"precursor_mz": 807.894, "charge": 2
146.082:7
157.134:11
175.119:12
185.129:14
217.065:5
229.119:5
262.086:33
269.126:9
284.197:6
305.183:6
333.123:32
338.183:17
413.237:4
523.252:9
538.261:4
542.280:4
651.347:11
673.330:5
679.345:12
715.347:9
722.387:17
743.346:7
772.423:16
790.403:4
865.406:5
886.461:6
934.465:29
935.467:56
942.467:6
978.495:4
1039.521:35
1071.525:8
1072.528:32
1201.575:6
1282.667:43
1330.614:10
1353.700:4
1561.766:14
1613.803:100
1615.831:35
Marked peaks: b2 (262.086), b3-CH4SO (269.126), y3 (305.183), b3 (333.123), y7 (772.423), y8 (886.461), y10 (1072.528), y12 (1282.667), y13 (1353.700)
Peptide candidates:
- M[Oxidation]NAPLGENPQELTGK (90%)
PTMs: oxidation on M1
Calculated monoisotopic mass: 1613.7719 Da
Protein match: PRC-barrel domain protein (SRIMR7_11620, A0ABY3YY85)
Protein positions: 1-15
Measured neutral mass: 1613.773 Da
Residues the ladder does not order: M1-N2, P4-L5, G6-E7, P9-L12, T13-K15

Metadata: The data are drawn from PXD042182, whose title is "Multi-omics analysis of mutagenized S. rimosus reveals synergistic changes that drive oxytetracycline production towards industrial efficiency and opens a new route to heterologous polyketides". The sample was prepared from Streptomyces rimosus subsp. rimosus. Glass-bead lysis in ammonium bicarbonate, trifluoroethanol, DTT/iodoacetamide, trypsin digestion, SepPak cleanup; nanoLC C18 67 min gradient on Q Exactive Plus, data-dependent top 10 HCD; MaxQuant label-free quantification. Conditions of this sample: material: cells. Proteins were proteolysed with trypsin. Processing: isotope clusters collapsed and converted to charge 1; other peaks left as measured.